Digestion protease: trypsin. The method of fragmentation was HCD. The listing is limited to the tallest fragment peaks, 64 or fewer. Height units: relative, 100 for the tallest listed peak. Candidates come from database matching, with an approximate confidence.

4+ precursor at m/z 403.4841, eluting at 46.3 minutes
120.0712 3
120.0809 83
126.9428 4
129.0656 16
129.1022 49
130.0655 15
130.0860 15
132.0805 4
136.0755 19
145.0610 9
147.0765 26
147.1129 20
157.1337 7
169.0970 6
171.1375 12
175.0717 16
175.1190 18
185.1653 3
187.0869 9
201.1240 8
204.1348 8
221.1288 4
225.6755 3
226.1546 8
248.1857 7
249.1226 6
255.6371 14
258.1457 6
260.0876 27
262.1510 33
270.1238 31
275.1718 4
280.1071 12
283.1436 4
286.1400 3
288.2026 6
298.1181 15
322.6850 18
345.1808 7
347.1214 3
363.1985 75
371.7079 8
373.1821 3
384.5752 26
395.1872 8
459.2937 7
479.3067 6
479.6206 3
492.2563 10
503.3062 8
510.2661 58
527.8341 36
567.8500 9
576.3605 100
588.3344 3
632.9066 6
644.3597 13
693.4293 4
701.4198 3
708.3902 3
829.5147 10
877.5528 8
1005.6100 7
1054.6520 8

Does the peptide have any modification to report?
Negative.

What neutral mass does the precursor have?
It is 1609.907 Da, since (m/z − 1.00728) × 4 gives that value.

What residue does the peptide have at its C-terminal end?
Lysine (K).

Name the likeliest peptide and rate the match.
{"SSGDIPPKKLEALQK": "very strong"}

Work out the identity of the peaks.
129.1022  y1-H2O
130.0860  y1-NH3
147.0765  a2
147.1129  y1
175.0717  b2
258.1457  y2-NH3
260.0876  SGD internal
275.1718  y2
286.1400  GDI internal
347.1214  b4
384.5752  y10 3+
459.2937  y4
479.3067  y8 2+
479.6206  y13 3+
527.8341  y9 2+
567.8500  y10-NH3 2+
576.3605  y10 2+
588.3344  y5
632.9066  y11 2+
693.4293  PPKKLE internal
701.4198  y6
829.5147  y7
1054.6520  y9

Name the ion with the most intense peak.
Assignment for m/z 576.3605: y10 2+, i.e. the last 10 residues (PPKKLEALQK), charge 2+.

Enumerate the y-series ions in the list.
y1, y2, y4, y5, y6, y7, y8, y9, y10, y11 and y13.

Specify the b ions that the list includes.
b2 and b4.